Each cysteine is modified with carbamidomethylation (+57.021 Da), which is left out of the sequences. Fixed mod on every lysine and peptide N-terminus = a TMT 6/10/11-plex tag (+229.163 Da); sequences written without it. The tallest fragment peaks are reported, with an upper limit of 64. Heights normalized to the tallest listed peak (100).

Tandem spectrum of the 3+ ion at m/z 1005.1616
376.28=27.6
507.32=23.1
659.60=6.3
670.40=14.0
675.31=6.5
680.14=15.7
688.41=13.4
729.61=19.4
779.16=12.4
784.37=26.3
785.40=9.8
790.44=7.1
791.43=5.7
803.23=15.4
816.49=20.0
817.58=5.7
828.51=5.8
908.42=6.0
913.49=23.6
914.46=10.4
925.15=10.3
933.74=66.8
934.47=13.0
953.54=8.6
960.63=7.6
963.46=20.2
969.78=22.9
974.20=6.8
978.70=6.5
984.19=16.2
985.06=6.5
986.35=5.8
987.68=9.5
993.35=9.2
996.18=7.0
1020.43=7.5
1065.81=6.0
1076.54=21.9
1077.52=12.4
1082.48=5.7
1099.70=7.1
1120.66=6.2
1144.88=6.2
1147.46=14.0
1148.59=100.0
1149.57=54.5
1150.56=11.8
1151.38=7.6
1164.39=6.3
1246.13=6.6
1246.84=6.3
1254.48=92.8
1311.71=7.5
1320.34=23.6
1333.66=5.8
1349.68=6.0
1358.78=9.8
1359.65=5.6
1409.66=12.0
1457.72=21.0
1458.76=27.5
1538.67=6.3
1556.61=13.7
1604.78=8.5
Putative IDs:
1) GAQAMQFGQPLVFDM(+15.99)AYENYMK | 99%
Modifications: oxidation on M15
Elemental formula: C130[13C]8H207N29[15N]2O38S3
Bond coverage: 15 of 21
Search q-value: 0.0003
Peak assignments:
376.28 → y1 +K
507.32 → y2 +M
670.40 → y3 +Y
784.37 → y4 +N
913.49 → y5 +E
1076.54 → y6 +Y
1147.46 → y7 +A
1409.66 → y9 +DM(+15.99)
1556.61 → y10 +F
779.16 → y10²⁺
828.51 → y11²⁺ +V
933.74 → y13²⁺ +PL
1099.70 → y16²⁺ +FGQ
688.41 → b5
816.49 → b6 +Q
963.46 → b7 +F
1020.43 → b8 +G
1148.59 → b9 +Q
1358.78 → b11 +PL
680.14 → b11²⁺
1457.72 → b12 +V
729.61 → b12²⁺
1604.78 → b13 +F
803.23 → b13²⁺
969.78 → b16²⁺ +DM(+15.99)A
1254.48 → b20²⁺
1538.67 → y10-H2O
960.63 → b16-H2O²⁺
1120.66 → a9
925.15 → b15-H2O²⁺ or y13-NH3²⁺
785.40 → y4 M+1
817.58 → b6 M+1
914.46 → y5 M+1
1077.52 → y6 M+1
1149.57 → b9 M+1
1359.65 → b11 M+1

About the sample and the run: The biological material was derived from Homo sapiens. Recorded for this sample: fraction: 18. Peptides were generated by digestion with trypsin. Measured on Orbitrap Fusion Lumos (CID). Fragment m/z values are accurate only to about 0.5.